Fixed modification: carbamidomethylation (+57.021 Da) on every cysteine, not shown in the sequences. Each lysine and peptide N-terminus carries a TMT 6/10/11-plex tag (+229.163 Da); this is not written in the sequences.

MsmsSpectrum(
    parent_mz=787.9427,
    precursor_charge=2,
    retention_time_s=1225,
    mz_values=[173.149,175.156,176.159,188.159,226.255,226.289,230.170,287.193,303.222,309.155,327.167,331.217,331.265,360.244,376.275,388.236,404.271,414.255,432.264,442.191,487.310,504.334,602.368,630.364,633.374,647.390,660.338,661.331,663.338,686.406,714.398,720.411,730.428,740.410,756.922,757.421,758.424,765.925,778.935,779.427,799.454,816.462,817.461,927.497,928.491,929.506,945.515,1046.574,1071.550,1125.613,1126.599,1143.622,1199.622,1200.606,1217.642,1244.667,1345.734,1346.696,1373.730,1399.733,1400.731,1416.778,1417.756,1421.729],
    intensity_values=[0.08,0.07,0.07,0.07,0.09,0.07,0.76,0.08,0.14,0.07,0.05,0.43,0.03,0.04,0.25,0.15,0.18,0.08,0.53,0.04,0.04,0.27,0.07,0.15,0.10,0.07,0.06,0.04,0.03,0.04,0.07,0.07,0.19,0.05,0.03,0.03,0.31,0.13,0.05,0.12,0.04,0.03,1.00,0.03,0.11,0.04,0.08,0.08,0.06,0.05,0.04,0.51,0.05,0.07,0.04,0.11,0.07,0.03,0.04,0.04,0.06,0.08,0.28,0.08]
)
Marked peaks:
* 376.275 = y1
* 504.334 = y2
* 633.374 = y3
* 720.411 = y4
* 817.461 = y5
* 945.515 = y6
* 1046.574 = y7
* 1143.622 = y8
* 1244.667 = y9
* 331.217 = b1
* 432.264 = b2
* 630.364 = b4
* 758.424 = b5
* 1071.550 = b8
* 487.310 = y2-17
* 799.454 = y5-18
* 928.491 = y6-17
* 1125.613 = y8-18
* 1126.599 = y8-17
* 414.255 = b2-18
* 740.410 = b5-18
* 303.222 = a1
* 404.271 = a2
* 602.368 = a4
* 730.428 = a5
* 778.935 = p-18^2+
* 779.427 = p-17^2+
* 309.155 = int PTQ-18
* 327.167 = int PTQ
* 442.191 = int QPSE
* 230.170 = cleaved tag
What it could be:
* TTPTQPSEQK | 99%
PTMs: only the fixed ones | Intensity explained: 73% | Backbone bonds with an ion: 9 of 9 | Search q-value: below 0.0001 | Source protein: SR-related and CTD-associated factor 4 (SCAF4, O95104) | Precursor neutral mass: 1573.871 Da | Residues the ladder does not order: none

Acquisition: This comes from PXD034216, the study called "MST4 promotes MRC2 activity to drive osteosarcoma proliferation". This sample is of Homo sapiens origin. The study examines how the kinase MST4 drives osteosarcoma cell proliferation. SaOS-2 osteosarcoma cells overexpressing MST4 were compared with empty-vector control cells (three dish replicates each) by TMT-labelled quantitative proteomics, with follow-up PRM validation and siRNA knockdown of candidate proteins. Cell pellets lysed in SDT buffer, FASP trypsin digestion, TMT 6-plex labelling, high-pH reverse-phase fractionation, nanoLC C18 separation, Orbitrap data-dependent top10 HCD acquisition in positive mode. Sample conditions: strain: SaOS-2; material: osteosarcoma cells; tmt mix: MST4 overexpression and empty vector control, three replicates each. Digestion: trypsin. For these measurements the instrument was Orbitrap Fusion and fragmentation was done by HCD.